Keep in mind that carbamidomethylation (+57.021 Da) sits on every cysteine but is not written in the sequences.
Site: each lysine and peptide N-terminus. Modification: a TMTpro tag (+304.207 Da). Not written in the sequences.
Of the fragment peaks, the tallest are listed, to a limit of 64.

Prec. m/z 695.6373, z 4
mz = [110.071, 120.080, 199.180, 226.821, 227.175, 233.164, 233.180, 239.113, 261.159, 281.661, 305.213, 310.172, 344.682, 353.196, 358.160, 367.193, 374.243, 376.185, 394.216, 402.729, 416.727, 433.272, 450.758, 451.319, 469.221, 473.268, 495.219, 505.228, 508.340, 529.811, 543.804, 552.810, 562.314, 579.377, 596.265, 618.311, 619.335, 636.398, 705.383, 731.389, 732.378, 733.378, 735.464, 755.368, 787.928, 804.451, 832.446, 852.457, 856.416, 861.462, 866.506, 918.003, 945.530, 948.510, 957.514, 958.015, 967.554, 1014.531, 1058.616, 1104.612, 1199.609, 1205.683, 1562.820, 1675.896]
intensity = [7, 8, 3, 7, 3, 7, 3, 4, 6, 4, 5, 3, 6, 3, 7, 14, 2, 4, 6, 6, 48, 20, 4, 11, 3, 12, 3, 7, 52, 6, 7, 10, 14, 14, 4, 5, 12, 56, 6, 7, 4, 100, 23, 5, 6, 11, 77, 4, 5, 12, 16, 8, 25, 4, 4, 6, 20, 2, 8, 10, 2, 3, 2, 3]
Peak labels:
451.319 → y1
508.340 → y2
579.377 → y3
636.398 → y4
735.464 → y5
866.506 → y6
967.554 → y7
1104.612 → y8
552.810 → y8++
731.389 → y11++
787.928 → y12++
861.462 → y13++
918.003 → y14++
433.272 → b1
562.314 → b2
619.335 → b3
733.378 → b4
832.446 → b5
945.530 → b6
1058.616 → b7
1205.683 → b8
957.514 → b14++
543.804 → y8-H2O++
852.457 → y13-H2O++
948.510 → b14-H2O++
1014.531 → b15-NH3++
705.383 → a4
804.451 → a5
199.180 → IL-CO internal
227.175 → IL internal
233.164 → LF-CO internal
239.113 → HT internal
261.159 → LF internal
358.160 → IDE internal
374.243 → ILF internal
376.185 → FID internal
469.221 → HTMV internal
495.219 → DELH internal
505.228 → FIDE internal
110.071 → immonium H
120.080 → immonium F
305.213 → whole tag
958.015 → b14++ 13C
Putative peptide: QEGNVILFIDELHTMVGAGK (confidence 0.99)
PTMs: only the fixed ones | Share of listed intensity explained: 80% | Bond coverage: 17 of 19 | Precursor neutral mass: 2778.520 Da

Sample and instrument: The enzyme used for digestion was trypsin. These spectra were measured on Orbitrap Fusion Lumos.